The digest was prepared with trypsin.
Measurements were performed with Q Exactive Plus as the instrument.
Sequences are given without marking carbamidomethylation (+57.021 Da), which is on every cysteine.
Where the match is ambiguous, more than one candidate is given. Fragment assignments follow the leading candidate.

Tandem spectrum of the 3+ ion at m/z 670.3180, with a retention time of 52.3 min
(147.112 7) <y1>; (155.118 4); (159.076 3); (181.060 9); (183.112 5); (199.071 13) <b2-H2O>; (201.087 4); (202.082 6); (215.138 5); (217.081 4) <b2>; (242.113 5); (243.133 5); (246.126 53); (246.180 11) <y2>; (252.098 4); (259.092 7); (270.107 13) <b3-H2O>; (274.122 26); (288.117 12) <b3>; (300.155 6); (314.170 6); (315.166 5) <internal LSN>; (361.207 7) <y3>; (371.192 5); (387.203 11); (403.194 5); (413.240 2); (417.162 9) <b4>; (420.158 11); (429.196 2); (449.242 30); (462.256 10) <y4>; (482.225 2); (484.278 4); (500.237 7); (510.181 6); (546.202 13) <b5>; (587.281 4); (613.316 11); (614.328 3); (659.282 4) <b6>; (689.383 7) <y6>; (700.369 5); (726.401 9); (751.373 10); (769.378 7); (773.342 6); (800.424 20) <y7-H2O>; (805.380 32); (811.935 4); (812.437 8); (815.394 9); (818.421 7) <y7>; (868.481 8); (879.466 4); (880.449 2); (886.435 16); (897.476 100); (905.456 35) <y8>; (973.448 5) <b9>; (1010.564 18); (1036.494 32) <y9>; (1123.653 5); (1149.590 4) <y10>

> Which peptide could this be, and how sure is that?
[+42.0106]-SSAEELSNIMSENLTDVK
Probability: 99%
Probable co-eluting peptide: CLIEALDAILPPSRPTDK, charge 3, m/z 670.36; its peaks: 274.122 is b2; 387.203 is b3; 587.281 is b5; 700.369 is b6; 815.394 is b7; 886.435 is b8; 897.476 is y8; 1010.564 is y9